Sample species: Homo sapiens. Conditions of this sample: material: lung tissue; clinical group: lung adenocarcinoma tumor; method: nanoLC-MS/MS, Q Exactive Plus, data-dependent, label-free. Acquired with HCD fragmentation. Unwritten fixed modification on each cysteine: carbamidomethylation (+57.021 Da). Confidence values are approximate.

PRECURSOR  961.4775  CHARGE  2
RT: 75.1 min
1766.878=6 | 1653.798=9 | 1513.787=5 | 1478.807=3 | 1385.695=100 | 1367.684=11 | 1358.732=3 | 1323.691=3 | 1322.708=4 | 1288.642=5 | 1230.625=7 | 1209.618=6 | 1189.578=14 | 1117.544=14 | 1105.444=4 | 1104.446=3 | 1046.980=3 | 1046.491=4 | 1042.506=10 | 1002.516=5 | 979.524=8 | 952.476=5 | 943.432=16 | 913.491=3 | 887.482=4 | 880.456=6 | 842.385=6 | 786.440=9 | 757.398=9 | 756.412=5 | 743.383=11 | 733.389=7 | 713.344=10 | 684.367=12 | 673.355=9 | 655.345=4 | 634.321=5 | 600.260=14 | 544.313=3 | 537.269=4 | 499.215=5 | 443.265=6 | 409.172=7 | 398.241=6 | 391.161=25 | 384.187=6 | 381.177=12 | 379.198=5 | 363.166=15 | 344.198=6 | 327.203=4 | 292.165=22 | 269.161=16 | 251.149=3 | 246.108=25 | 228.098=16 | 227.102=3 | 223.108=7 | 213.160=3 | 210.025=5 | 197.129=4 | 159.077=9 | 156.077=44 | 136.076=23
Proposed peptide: SASYKPVFVTEITDDLH
Estimated probability: 0.99
Mods: none; Molecular formula: C87H132N20O29; Precursor mass error: -3.4 ppm; Matched intensity: 78%; Backbone bonds with an ion: 15 of 16; Source protein: Staphylococcal nuclease domain-containing protein 1 (SND1, Q7KZF4); Neutral mass: 1920.940 Da; Order taken from the database: S1-A2
Ions assigned: 136.076 imm(Y), 156.077 y1, 159.077 b2, 197.129 internal PV, 228.098 b3-H2O, 246.108 b3, 251.149 y2-H2O, 269.161 y2, 292.165 internal YK, 344.198 internal PVF, 379.198 internal SYK, 381.177 a4, 384.187 y3, 391.161 b4-H2O, 409.172 b4, 443.265 internal PVFV, 499.215 y4, 537.269 b5, 544.313 internal PVFVT, 600.260 y5, 634.321 b6, 673.355 internal PVFVTE, 713.344 y6, 733.389 b7, 757.398 y13^2, 842.385 y7, 880.456 b8, 943.432 y8, 952.476 prec-H2O^2, 979.524 b9, 1042.506 y9, 1189.578 y10, 1209.618 b11, 1288.642 y11, 1322.708 b12, 1367.684 y12-H2O, 1385.695 y12, 1513.787 y13, 1653.798 b15, 1766.878 b16